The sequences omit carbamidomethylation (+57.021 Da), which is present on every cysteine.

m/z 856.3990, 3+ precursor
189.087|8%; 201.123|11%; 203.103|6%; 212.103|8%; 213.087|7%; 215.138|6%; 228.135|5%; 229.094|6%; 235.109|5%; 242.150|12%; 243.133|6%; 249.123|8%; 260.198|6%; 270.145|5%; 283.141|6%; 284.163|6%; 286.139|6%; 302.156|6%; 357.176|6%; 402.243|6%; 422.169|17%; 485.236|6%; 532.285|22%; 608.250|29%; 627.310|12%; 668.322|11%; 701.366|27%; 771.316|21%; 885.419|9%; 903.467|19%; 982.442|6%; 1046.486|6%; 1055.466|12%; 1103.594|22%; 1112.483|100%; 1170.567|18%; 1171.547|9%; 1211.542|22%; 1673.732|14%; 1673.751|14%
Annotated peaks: 422.169 [y3] | 608.250 [y4] | 771.316 [y5] | 1055.466 [y8] | 1112.483 [y9] | 1211.542 [y10] | 189.087 [b2] | 885.419 [b9] | 1170.567 [b12] | 284.163 [b3-H2O] | 485.236 [b5-H2O] | 201.123 [int. SL] | 212.103 [int. NP] | 213.087 [int. PD] | 228.135 [int. NL] | 229.094 [int. GGN] | 242.150 [int. GLA] | 286.139 [int. DGL] | 357.176 [int. DGLA]
Leading candidate: TSLSNPDGLAVDWVGGNLYWCDK
Certainty: probable, 90%
Chemical formula: C114H167N29O37S
Monoisotopic mass: 2566.1798 Da
Share of listed intensity explained: 58%
Bond coverage: 9 of 22
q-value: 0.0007

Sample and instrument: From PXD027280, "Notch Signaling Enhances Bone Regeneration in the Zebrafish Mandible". Organism(s): Danio rerio. The sample: material: regenerating mandible tissue. Protease for the digest: trypsin. Spectrometer: Q Exactive HF. Note that fragments of known charge are reported as if singly charged.